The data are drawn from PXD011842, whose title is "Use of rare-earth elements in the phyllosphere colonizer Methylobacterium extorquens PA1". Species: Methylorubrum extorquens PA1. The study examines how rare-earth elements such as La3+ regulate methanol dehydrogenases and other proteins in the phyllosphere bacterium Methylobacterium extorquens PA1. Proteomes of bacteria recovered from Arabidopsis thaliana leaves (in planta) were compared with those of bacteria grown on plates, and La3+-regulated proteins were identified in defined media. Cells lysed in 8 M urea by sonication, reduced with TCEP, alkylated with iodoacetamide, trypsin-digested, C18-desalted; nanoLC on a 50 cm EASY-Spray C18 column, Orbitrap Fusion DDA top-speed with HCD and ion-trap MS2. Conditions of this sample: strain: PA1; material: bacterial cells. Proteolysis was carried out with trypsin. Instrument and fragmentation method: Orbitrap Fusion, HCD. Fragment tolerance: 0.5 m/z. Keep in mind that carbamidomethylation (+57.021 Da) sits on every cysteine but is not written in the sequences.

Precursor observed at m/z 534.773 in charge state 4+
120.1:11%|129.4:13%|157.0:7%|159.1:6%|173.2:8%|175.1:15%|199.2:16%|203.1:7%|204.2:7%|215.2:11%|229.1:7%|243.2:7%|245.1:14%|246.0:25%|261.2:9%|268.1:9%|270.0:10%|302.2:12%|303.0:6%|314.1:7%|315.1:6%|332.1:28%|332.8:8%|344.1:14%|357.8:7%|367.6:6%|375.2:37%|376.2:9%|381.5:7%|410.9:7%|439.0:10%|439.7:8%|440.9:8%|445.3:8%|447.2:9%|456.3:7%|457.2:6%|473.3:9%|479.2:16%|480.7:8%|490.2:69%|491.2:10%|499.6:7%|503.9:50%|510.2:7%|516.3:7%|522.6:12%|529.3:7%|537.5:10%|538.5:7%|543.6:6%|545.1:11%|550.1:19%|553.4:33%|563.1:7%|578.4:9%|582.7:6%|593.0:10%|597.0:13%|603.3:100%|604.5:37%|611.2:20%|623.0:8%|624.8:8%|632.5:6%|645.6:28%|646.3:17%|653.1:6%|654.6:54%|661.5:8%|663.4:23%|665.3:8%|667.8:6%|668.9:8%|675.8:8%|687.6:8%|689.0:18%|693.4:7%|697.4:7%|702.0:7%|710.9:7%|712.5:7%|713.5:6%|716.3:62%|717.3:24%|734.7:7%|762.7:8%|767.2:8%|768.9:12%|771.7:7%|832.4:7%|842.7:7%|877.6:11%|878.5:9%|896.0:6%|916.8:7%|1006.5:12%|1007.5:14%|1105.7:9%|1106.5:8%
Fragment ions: 120.1: immonium F | 157.0: y1-H2O | 175.1: y1 | 229.1: y2-NH3 | 246.0: y2 or y4^2 | 302.2: y5^2 | 314.1: b3-H2O | 332.1: b3 | 375.2: y3 | 376.2: y3 13C | 439.7: b8^2 | 479.2: b4 | 490.2: y4 | 491.2: y4 13C | 503.9: b9^2 | 516.3: y9^2 | 553.4: b10^2 | 603.3: y5 | 604.5: y5 13C | 654.6: b12^2 | 663.4: b6 | 710.9: b13^2 | 716.3: y6 | 717.3: y6 13C | 1006.5: b9 | 1105.7: b10 | 1106.5: b10 13C
Putative IDs:
1) GHHFAIVDEVDSILIDEAR (99%)
Molecular formula: C94H146N26O31 | Backbone bonds with an ion: 12 of 18